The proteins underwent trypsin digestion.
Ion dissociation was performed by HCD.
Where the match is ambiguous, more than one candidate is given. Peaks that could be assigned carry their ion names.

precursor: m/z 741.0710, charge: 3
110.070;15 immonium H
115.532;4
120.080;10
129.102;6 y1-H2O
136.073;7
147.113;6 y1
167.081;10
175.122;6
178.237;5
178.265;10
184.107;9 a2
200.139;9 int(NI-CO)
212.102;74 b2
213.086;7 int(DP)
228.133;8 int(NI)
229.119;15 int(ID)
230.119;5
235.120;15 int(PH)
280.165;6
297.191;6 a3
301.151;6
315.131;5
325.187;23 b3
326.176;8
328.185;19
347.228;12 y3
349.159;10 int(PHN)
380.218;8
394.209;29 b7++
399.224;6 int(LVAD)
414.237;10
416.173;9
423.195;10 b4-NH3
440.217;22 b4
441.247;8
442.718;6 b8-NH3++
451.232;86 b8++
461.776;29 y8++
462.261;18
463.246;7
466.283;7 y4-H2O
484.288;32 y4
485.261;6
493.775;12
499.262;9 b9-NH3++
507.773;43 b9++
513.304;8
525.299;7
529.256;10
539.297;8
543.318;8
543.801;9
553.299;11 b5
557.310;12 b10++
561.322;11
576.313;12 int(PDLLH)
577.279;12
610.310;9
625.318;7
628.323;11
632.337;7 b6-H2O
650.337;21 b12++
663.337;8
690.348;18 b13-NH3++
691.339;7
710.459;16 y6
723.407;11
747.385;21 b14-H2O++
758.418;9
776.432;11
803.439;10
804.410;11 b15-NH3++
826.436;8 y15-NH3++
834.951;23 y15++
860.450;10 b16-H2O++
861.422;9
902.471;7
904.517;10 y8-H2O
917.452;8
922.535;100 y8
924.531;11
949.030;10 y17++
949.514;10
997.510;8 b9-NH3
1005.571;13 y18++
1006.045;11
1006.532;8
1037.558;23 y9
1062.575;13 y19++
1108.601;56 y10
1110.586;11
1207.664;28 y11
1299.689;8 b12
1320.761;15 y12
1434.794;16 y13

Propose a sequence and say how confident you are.
#1 PNIDLPHNLVADPDLLHSIK [very strong]